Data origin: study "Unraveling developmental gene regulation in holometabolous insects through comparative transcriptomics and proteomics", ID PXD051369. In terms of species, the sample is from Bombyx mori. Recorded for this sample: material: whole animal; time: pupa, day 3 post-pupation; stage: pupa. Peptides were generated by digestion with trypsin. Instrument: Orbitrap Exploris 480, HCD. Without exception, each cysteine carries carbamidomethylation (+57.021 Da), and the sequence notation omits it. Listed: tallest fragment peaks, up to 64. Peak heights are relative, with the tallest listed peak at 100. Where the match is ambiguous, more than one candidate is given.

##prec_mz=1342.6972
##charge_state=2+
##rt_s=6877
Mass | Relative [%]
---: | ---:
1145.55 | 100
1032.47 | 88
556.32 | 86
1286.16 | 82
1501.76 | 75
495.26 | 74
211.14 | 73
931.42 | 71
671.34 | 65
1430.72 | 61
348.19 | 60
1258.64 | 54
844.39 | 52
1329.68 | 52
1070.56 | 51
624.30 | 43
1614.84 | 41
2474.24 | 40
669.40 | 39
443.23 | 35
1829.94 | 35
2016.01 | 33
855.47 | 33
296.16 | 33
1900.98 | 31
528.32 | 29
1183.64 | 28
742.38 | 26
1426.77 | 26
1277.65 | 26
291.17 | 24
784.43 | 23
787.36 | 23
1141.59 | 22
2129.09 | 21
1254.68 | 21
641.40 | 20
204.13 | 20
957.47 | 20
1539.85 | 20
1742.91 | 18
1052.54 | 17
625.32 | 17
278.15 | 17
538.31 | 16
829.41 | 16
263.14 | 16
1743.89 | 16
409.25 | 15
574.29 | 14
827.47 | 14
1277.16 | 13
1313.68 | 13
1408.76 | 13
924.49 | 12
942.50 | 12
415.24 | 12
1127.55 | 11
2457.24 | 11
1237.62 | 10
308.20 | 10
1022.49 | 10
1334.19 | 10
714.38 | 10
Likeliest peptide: LPPTFLDASQLATAILTSGYEFGSGK, 99%
Modifications: none | Error: +2.0 ppm | Matched intensity: 92% | Bond coverage: 24 of 25 | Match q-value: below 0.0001 | From protein: ATP synthase subunit gamma (732965, Q1HPX4) | Residues: 157-182 | Taxon: Bombyx mori | Neutral mass: 2683.380 Da | Residues whose order the peaks leave open: G25-K26
Annotated peaks: y2 = 204.13, b2 = 211.14, internal PPT-H2O = 278.15, y3 = 291.17, internal PPT = 296.16, b3 = 308.20, y4 = 348.19, b4 = 409.25, internal PPTF = 443.23, y5 = 495.26, a5 = 528.32, b5-H2O = 538.31, b5 = 556.32, internal PTFLD = 574.29, y6 = 624.30, a6 = 641.40, b6 = 669.40, internal PPTFLD = 671.34, y15-H2O 2+ = 742.38, b7 = 784.43, y7 = 787.36, a8 = 827.47, y8 = 844.39, b8 = 855.47, b9-H2O = 924.49, y9 = 931.42, b9 = 942.50, y10 = 1032.47, b10-H2O = 1052.54, b10 = 1070.56, y11-H2O = 1127.55, y11 = 1145.55, b11 = 1183.64, b12 = 1254.68, y12 = 1258.64, y25-H2O 2+ = 1277.16, y25-NH3 2+ = 1277.65, y25 2+ = 1286.16, y13 = 1329.68, parent-NH3 2+ = 1334.19, b14-H2O = 1408.76, b14 = 1426.77, y14 = 1430.72, y15 = 1501.76, b15 = 1539.85, y16 = 1614.84, y17 = 1742.91, y18 = 1829.94, y19 = 1900.98, y20 = 2016.01, y21 = 2129.09, y24-NH3 = 2457.24, y24 = 2474.24